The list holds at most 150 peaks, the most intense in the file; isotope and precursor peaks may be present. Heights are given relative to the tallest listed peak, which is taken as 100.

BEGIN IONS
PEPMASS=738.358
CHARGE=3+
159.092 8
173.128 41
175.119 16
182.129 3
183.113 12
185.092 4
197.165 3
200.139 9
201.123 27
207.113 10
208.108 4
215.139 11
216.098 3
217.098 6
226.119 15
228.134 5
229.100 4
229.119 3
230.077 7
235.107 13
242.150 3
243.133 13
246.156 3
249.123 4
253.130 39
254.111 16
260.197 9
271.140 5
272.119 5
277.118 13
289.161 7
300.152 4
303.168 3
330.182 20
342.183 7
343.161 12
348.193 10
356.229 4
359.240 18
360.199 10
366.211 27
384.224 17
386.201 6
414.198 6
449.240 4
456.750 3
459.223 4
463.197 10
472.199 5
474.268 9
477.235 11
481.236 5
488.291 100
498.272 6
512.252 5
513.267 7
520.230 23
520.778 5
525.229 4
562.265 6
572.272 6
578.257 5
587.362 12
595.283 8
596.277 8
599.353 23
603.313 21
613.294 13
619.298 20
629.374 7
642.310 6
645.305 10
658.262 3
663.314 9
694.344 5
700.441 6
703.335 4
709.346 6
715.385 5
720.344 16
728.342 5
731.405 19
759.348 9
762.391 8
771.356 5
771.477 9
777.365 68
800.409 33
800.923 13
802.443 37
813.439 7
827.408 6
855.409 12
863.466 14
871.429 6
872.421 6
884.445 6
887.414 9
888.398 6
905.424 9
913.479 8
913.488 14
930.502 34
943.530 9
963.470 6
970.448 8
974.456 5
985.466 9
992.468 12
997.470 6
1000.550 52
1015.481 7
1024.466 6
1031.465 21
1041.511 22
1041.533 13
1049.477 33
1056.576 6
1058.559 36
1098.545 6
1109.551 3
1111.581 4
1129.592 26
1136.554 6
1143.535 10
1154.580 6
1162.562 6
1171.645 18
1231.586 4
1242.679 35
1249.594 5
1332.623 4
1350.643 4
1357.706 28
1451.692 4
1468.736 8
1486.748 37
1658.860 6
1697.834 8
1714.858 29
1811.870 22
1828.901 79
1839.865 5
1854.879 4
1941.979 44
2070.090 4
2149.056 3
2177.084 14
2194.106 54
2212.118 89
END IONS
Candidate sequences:
1) TVFEWVTTSLGSQGTVC[Carbamidomethyl]AGGR [99%]
Chemical formula: C95H149N27O32S; Calculated mass: 2212.0583 Da; Protein: Histidine--tRNA ligase (hisS, A0AB37VKT9); Location: 267-287
Peak identities: y8 = 777.365, a2 = 173.128, y11 = 1049.477, b2 = 201.123, y5 = 520.230, y11-H2O = 1031.465, b3-H2O = 330.182, y6 = 619.298, y1 = 175.119, y7 = 720.344, b2-H2O = 183.113, b4 = 477.235, b3 = 348.193, y4 = 360.199, b5-H2O = 645.305, FEW internal = 463.197, b5 = 663.314, y9-H2O = 887.414, y9 = 905.424, immonium W = 159.092, y3 = 289.161, y12 = 1162.562, VFEW internal = 562.265, y9-NH3 = 888.398, LGSQ internal = 386.201, y10-H2O = 974.456, y13 = 1249.594, a4 = 449.240, y15 = 1451.692, y13-H2O = 1231.586, b4-H2O = 459.223, y14-H2O = 1332.623, y14 = 1350.643

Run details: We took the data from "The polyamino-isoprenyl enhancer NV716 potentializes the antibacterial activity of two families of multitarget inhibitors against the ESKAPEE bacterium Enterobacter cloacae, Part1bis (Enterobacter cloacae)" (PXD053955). Origin (species): Enterobacter cloacae. Protease for the digest: trypsin. Acquisition was done on Q Exactive Plus. Processing: isotope clusters collapsed and converted to charge 1; other peaks left as measured.